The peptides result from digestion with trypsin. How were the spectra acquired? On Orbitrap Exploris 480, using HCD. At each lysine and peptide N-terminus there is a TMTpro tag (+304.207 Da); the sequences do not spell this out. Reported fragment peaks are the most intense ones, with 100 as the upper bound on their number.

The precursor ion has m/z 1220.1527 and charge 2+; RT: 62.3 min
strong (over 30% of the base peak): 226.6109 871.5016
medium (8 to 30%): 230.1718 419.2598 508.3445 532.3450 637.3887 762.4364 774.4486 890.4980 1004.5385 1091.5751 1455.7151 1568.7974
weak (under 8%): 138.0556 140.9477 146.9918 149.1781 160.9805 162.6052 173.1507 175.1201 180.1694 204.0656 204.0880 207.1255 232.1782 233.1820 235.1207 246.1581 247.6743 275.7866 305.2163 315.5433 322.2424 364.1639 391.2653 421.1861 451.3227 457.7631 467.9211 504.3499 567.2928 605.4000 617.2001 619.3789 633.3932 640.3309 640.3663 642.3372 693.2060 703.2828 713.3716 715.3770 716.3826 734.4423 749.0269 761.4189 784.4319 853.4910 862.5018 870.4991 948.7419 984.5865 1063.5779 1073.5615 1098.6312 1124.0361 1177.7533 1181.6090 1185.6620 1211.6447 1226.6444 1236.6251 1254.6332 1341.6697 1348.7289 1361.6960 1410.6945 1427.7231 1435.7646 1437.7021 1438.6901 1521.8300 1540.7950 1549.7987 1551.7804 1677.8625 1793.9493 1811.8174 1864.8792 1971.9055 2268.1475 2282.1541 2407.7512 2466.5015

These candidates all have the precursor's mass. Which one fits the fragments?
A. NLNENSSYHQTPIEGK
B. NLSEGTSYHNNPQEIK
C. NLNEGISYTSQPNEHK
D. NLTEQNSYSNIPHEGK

It is D, NLTEQNSYSNIPHEGK.

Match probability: 0.99
Identified fragments: 451.3227 is y1; 508.3445 is y2; 637.3887 is y3; 774.4486 is y4; 871.5016 is y5; 984.5865 is y6; 1098.6312 is y7; 1185.6620 is y8; 1348.7289 is y9; 1435.7646 is y10; 1549.7987 is y11; 1677.8625 is y12; 419.2598 is b1; 532.3450 is b2; 633.3932 is b3; 762.4364 is b4; 890.4980 is b5; 1004.5385 is b6; 1091.5751 is b7; 1254.6332 is b8; 1341.6697 is b9; 1455.7151 is b10; 1568.7974 is b11; 619.3789 is y3-H2O; 853.4910 is y5-H2O; 1073.5615 is b7-H2O; 1236.6251 is b8-H2O; 1437.7021 is b10-H2O; 1438.6901 is b10-NH3; 1551.7804 is b11-NH3; 391.2653 is a1; 504.3499 is a2; 605.4000 is a3; 734.4423 is a4; 862.5018 is a5; 1063.5779 is a7; 1226.6444 is a8; 1427.7231 is a10; 1540.7950 is a11; 1211.6447 is prec-NH3 2+; 207.1255 is internal PH-CO; 235.1207 is internal PH; 364.1639 is internal PHE; 421.1861 is internal PHEG; 305.2163 is cleaved tag